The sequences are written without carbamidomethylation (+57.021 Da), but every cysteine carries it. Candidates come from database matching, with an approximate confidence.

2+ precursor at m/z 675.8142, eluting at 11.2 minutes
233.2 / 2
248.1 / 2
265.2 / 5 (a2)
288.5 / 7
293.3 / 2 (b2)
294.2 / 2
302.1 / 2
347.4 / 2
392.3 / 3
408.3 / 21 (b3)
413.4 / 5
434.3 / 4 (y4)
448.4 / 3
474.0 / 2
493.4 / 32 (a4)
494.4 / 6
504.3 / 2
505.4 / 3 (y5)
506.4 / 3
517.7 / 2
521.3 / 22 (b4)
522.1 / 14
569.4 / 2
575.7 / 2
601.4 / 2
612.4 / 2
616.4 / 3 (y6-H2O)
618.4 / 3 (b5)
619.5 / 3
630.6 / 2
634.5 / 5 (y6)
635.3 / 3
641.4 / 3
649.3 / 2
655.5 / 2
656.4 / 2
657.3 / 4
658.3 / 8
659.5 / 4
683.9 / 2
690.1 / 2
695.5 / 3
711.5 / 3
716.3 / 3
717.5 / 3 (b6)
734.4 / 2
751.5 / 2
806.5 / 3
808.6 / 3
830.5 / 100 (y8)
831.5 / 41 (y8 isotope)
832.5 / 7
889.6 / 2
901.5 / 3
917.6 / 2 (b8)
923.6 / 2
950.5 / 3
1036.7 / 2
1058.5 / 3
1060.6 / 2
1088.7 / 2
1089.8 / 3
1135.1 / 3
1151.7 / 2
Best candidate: YEDIPVEASGDR
Probability correct: 99%
Modified residues: none
Molecular formula: C57H87N15O23
Monoisotopic mass: 1349.6099 Da

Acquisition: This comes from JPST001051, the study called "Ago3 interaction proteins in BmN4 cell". Taxon: Bombyx mori. BmN4 lysate in Co-IP buffer with or without EDTA; anti-Ago3 antibody crosslinked to Protein G Dynabeads; SDS elution; nanoLC-MS/MS on LTQ Orbitrap Velos, positive mode, CID; Sequest HT search against UniProt Bombyx mori. The sample: strain: BmN4; material: cell lysate; extract: anti-Ago3 immunoprecipitate. The sample was digested using trypsin. MS/MS on LTQ Orbitrap Velos, fragmentation by CID. Fragment m/z values are accurate only to about 0.5.